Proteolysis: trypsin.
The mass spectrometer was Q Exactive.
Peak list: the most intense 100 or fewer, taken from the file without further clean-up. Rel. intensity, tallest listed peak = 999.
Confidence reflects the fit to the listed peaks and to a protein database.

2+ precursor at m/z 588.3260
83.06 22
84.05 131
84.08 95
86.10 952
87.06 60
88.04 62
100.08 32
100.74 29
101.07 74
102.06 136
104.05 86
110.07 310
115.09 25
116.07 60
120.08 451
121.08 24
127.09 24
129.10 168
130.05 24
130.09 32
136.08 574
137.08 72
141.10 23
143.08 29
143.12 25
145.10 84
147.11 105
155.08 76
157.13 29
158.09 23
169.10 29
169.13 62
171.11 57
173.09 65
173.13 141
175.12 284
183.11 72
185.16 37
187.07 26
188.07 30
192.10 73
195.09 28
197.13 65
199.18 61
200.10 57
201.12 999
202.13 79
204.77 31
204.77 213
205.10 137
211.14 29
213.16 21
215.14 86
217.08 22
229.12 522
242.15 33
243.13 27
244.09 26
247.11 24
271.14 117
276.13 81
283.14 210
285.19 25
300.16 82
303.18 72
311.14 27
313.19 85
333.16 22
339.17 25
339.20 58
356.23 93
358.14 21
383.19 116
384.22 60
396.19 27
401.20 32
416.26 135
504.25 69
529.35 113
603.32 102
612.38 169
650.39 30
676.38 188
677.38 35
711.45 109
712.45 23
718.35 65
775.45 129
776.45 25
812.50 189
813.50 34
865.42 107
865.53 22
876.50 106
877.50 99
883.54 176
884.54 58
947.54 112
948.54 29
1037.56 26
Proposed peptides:
1. DLATVM[+15.9949]ILQR - 99%
Mods: oxidation on M6
Molecular formula: C50H90N14O16S
Calculated mass: 1174.6380 Da
Mass error: -0.5 ppm
Share of listed intensity explained: 50%
Fragment ions: y1 +R at 175.12, y2 +Q at 303.18, y3 +L at 416.26, y4 +I at 529.35, y5 +M[+15.9949] at 676.38, y6 +V at 775.45, y7 +T at 876.50, y8 +A at 947.54, b2 +DL at 229.12, b3 +A at 300.16, b4 +T at 401.20, y1-NH3 at 158.09, y5-CH4SO at 612.38, y6-CH4SO at 711.45, y7-CH4SO at 812.50, y8-CH4SO at 883.54, b4-H2O at 383.19, a1 at 88.04, a2 at 201.12, imm(Q-NH3) at 84.05, imm(L/I) at 86.10, imm(Q) at 101.07, imm(M) at 104.05, a2 iso1 at 202.13, y5 iso1 at 677.38, y6-CH4SO iso1 at 712.45, y6 iso1 at 776.45, y7-CH4SO iso1 at 813.50, y7 iso1 at 877.50, y8-CH4SO iso1 at 884.54, y8 iso1 at 948.54